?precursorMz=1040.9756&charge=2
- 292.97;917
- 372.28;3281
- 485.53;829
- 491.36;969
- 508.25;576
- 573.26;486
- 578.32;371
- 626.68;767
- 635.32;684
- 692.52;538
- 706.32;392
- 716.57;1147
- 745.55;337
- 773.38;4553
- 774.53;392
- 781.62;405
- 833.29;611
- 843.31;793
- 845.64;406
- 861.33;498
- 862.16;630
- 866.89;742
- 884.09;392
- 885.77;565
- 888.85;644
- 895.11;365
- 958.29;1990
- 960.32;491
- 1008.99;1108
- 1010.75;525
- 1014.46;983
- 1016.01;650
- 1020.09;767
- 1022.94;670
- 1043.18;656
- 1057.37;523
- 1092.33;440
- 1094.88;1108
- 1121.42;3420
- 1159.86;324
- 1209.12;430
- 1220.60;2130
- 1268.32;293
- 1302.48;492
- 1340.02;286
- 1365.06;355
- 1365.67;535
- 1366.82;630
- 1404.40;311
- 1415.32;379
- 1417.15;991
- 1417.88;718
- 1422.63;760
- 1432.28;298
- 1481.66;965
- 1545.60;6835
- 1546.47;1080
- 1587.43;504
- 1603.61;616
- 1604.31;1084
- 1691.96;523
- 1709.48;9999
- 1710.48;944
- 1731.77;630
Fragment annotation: b2+ = 292.97, y3+ = 372.28, y4+ = 485.53, a4+ = 508.25, y6+ = 716.57, y13++ = 773.38, a7+ = 833.29, b7-H2O+ = 843.31, y7+ = 845.64, b7+ = 861.33, y15++ = 895.11, b8+ = 960.32, y9+ = 1121.42, y10+ = 1220.60, b11+ = 1365.67, b12+ = 1422.63, y13+ = 1545.60, y13+ isotope = 1546.47, b14+ = 1709.48, b14+ isotope = 1710.48, y14+ = 1731.77
First choice: YEGWPEVVEM[+15.9949]EGC[+71.0371]IPQK - 90%
Precursor neutral mass: 2079.937 Da

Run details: Organism of origin: Homo sapiens. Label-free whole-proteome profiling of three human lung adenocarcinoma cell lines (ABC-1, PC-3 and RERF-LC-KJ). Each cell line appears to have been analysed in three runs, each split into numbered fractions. Sample conditions: strain: ABC-1; material: cells; health: lung adenocarcinoma. Proteins were proteolysed with trypsin. Mass spectrometer LTQ Orbitrap, fragmentation CID. The fragment scans are low resolution (about ±0.5 m/z).